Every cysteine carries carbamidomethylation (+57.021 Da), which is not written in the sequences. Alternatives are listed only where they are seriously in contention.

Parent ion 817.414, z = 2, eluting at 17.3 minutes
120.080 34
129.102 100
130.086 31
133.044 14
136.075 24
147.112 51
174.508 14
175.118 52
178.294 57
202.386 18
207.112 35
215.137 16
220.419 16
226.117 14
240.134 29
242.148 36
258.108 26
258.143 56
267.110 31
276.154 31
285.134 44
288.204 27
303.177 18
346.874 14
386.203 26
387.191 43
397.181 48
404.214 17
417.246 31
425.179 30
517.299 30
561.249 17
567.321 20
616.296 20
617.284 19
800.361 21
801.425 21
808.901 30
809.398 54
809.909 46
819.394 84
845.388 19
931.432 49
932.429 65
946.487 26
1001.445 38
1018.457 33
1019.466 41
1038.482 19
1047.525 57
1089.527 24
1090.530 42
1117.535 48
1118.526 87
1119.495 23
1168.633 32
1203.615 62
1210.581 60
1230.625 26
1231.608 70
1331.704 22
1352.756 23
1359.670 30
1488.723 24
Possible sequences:
1. RMAQESLDSVLQEK, 0.99
Mods: none | Molecular formula: C67H116N20O25S | Calculated monoisotopic mass: 1632.8141 Da | Cleavages seen: 7 of 13 | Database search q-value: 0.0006 | Organism: Mus musculus | Measured neutral mass: 1632.813 Da | Stretches of unproven order: R1-E5, S6-D8
Ions assigned:
147.112	y1
276.154	y2
404.214	y3
517.299	y4
616.296	b5
931.432	b8
1018.457	b9
1117.535	b10
1230.625	b11
129.102	y1-H2O
130.086	y1-NH3
258.143	y2-H2O
386.203	y3-H2O
387.191	y3-NH3
1001.445	b9-NH3
808.901	prec-NH3++
809.398	prec-NH3++ iso1
1019.466	b9 iso1

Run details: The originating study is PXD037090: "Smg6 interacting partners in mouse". Origin (species): Mus musculus. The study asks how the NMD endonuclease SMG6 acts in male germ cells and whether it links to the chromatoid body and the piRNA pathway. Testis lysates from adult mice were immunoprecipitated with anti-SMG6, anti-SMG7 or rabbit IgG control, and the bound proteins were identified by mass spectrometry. Sample details: material: chromatoid body from testis; genotype: control (Smg6 floxed, Ngn3-Cre negative); extract: DDX4 immunoprecipitation (chromatoid body isolation). The protease here was trypsin. Spectra from LTQ Orbitrap Elite, fragmentation method HCD.